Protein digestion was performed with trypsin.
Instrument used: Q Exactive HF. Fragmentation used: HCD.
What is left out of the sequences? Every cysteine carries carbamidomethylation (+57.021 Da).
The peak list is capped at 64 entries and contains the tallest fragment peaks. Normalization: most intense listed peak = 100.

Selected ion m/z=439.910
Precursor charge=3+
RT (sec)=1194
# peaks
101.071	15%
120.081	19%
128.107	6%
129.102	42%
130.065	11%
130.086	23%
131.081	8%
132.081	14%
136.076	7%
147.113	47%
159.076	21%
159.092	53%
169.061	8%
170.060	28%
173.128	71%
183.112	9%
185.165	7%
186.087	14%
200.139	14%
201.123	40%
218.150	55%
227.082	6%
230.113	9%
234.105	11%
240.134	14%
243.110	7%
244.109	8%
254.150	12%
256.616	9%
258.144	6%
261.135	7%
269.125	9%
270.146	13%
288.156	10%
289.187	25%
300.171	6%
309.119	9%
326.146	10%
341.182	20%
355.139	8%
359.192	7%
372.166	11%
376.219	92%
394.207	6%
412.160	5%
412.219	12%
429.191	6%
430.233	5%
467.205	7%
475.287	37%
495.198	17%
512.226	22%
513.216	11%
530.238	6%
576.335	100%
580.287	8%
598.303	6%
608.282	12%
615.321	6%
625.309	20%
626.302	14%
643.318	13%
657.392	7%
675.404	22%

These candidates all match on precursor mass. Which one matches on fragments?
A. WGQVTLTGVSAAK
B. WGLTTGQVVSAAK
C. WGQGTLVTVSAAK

Option: C; peptide: WGQGTLVTVSAAK. Matched b and y ions: 7 for A, 6 for B and 12 for C.

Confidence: very high, 99%
Ion assignments: 147.113 y(1), 218.150 y(2), 289.187 y(3), 376.219 y(4), 475.287 y(5), 576.335 y(6), 675.404 y(7), 244.109 b(2), 372.166 b(3), 429.191 b(4), 530.238 b(5), 643.318 b(6), 129.102 y(1)-H2O, 130.086 y(1)-NH3, 200.139 y(2)-H2O, 201.123 y(2)-NH3, 359.192 y(4)-NH3, 657.392 y(7)-H2O, 355.139 b(3)-NH3, 412.160 b(4)-NH3, 512.226 b(5)-H2O, 625.309 b(6)-H2O, 615.321 a(6), 131.081 internal GT-CO, 159.076 internal GT, 186.087 internal GQ, 230.113 internal SAA, 240.134 internal VSA-H2O, 243.110 internal GQG, 258.144 internal VSA, 270.146 internal TVS-H2O, 288.156 internal TVS, 101.071 imm Q, 159.092 imm W